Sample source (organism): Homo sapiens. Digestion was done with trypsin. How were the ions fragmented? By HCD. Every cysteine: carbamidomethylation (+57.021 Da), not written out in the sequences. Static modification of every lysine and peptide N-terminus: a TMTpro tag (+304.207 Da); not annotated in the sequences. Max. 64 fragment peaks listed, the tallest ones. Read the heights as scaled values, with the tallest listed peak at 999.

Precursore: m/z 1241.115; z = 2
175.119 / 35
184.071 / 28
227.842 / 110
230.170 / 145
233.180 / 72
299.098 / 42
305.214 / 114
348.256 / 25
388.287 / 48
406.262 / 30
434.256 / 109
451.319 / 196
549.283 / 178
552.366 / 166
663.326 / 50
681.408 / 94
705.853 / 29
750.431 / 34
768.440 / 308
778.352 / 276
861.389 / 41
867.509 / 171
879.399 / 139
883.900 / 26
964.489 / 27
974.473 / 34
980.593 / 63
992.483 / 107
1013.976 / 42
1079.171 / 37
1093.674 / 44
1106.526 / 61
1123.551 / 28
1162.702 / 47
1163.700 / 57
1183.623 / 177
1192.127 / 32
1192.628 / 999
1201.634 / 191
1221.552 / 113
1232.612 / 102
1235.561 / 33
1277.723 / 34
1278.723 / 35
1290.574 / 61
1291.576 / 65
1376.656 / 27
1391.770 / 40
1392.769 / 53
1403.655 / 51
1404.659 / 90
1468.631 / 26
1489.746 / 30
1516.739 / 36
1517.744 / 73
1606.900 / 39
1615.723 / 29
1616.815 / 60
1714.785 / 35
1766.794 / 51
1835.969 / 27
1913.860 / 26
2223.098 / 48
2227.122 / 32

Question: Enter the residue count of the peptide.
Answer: Residues: 16.

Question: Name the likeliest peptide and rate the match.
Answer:
1. EDNDTINDS[Phospho]LIVSETK [99%]

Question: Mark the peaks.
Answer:
* 305.214 = cleaved tag
* 406.262 = a1
* 434.256 = b1
* 451.319 = y1
* 549.283 = b2
* 552.366 = y2
* 663.326 = b3
* 681.408 = y3
* 750.431 = y4-H2O
* 768.440 = y4
* 778.352 = b4
* 861.389 = b5-H2O
* 867.509 = y5
* 879.399 = b5
* 964.489 = a6
* 974.473 = b6-H2O
* 980.593 = y6
* 992.483 = b6
* 1093.674 = y7
* 1106.526 = b7
* 1162.702 = y8-H3PO4
* 1163.700 = y8-H3PO4 M+1
* 1192.127 = precursor-H3PO4 2+
* 1221.552 = b8
* 1277.723 = y9-H3PO4
* 1278.723 = y9-H3PO4 M+1
* 1290.574 = b9-H3PO4
* 1291.576 = b9-H3PO4 M+1
* 1391.770 = y10-H3PO4
* 1392.769 = y10-H3PO4 M+1
* 1403.655 = b10-H3PO4
* 1489.746 = y10
* 1516.739 = b11-H3PO4

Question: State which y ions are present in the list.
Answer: y1, y2, y3, y4, y5, y6, y7 and y10.

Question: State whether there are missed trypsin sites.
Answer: Zero.